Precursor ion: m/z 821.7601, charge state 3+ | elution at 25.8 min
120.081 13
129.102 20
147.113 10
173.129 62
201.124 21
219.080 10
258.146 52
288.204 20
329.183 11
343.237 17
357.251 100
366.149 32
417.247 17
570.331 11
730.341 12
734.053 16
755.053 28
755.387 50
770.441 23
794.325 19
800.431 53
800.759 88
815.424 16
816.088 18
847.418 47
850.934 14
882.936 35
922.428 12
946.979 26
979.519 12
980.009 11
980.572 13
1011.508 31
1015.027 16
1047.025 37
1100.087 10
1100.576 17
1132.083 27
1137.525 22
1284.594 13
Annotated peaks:
ion	m/z
y2+ +LR	288.20
y3+ +E	417.25
y7+	922.43
y9+ +SQ	1137.53
y10+ +F	1284.59
y14++	847.42
y15++ +A	882.94
y16++ +K	946.98
y17++ +E	1011.51
y18++ +A	1047.03
y20++ +GL	1132.08
y20+++	755.05
b2+ +SI	201.12
b3+ +G	258.15
b8+	770.44
b10+ +PI	980.57
y6-CH4SO+	730.34
y15-CH4SO++	850.93
y18-CH4SO++	1015.03
a2+	173.13
parent-CH4SO+++	800.43
parent-NH3+++	816.09
int(AEK)	329.18
imm F	120.08
y20+++ iso1	755.39
parent-CH4SO+++ iso1	800.76
Rank 1: SIGLAEKAPIAQFSQKDM[+15.9949]DELR (tentative, 50%); or SIGLAEKAPIAQFSQKDM[+15.9949]DEIR (tentative, 50%)
The I/L forms fit the peaks equally well.

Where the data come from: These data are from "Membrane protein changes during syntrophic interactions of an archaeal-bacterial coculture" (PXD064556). The study's record names Nitratidesulfovibrio vulgaris str. Hildenborough and Methanococcus maripaludis S2. Sample conditions: treatment: monoculture; material: whole cells; medium: CCMA medium, anaerobic, 37 °C; time: stationary phase. The proteins underwent trypsin digestion. The peptide ions were fragmented by HCD; the mass spectrometer was Orbitrap Exploris 480.